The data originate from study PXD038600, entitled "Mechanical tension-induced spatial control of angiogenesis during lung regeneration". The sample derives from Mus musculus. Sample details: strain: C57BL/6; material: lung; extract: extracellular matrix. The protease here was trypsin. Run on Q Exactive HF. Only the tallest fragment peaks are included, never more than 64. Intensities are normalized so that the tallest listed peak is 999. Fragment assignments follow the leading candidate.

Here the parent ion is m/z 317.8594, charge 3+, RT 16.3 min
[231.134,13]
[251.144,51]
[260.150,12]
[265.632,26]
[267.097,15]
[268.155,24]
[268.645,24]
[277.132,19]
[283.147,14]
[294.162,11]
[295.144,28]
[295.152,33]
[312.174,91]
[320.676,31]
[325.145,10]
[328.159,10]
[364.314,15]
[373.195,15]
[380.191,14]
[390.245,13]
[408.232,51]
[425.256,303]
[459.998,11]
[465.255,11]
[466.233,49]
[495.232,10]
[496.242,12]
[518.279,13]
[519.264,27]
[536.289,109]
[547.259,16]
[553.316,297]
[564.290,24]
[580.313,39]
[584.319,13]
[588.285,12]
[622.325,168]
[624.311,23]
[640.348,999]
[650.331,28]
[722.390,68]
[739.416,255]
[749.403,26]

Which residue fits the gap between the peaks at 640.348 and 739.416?
The two peaks differ by 99.068; this matches valine (V), residue mass 99.068.

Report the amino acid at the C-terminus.
Arginine [R].

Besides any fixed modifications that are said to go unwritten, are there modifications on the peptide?
No modifications to list.

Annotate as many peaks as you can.
ion	m/z
y3	425.256
y5	553.316
y6	640.348
y6²⁺	320.676
y7	739.416
y3-NH3	408.232
y5-NH3	536.289
y5-NH3²⁺	268.645
y7-NH3	722.390

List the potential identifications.
  IVVSGAHLR - probable

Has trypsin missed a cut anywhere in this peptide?
No missed cleavages.